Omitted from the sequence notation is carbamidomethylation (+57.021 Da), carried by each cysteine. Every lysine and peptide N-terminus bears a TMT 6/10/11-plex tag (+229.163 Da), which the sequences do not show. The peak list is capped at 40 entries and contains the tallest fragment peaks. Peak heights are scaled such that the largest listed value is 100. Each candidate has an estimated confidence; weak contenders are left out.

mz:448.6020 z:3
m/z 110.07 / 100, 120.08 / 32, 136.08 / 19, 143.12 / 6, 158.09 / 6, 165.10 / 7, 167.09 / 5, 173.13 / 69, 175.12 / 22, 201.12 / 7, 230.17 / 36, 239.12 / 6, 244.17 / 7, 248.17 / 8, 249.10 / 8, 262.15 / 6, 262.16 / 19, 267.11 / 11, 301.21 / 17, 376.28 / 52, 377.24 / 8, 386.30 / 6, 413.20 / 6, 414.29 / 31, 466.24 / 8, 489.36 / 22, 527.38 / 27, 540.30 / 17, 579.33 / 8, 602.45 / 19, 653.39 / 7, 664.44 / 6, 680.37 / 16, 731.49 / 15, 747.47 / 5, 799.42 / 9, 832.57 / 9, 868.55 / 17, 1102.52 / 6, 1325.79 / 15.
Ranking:
1) ALLHTLYQR | 90%
Modifications: only the fixed ones | Elemental formula: C59[13C]4H103N16[15N]O15 | Matched intensity: 46% | Backbone bonds with an ion: 7 of 8 | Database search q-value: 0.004 | Protein match: Succinate dehydrogenase flavoprotein subunit (sdhA, Q0K8F9) | Position in protein: 149-157 | Protein's organism: Cupriavidus necator | Specificity: one end was not made by the enzyme
Annotated peaks:
m/z 110.07 / 100 immonium H, 120.08 / 32 n/a, 136.08 / 19 immonium Y, 143.12 / 6 n/a, 158.09 / 6 y(1)-NH3, 165.10 / 7 n/a, 167.09 / 5 n/a, 173.13 / 69 n/a, 175.12 / 22 y(1), 201.12 / 7 n/a, 230.17 / 36 tag ion, 239.12 / 6 internal HT, 244.17 / 7 n/a, 248.17 / 8 n/a, 249.10 / 8 n/a, 262.15 / 6 n/a, 262.16 / 19 n/a, 267.11 / 11 n/a, 301.21 / 17 b(1), 376.28 / 52 n/a, 377.24 / 8 n/a, 386.30 / 6 a(2), 413.20 / 6 n/a, 414.29 / 31 b(2), 466.24 / 8 y(3), 489.36 / 22 n/a, 527.38 / 27 b(3), 540.30 / 17 n/a, 579.33 / 8 y(4), 602.45 / 19 n/a, 653.39 / 7 n/a, 664.44 / 6 b(4), 680.37 / 16 y(5), 731.49 / 15 n/a, 747.47 / 5 b(5)-H2O, 799.42 / 9 y(6)-H2O, 832.57 / 9 n/a, 868.55 / 17 n/a, 1102.52 / 6 n/a, 1325.79 / 15 n/a.

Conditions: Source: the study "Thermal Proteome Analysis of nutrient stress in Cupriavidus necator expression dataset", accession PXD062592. In terms of species, the sample is from Cupriavidus necator H16. The sample: strain: H16; material: cells. Proteolysis was carried out with trypsin. Instrument = Q Exactive. The software merged each recognised isotope cluster into one peak at charge 1.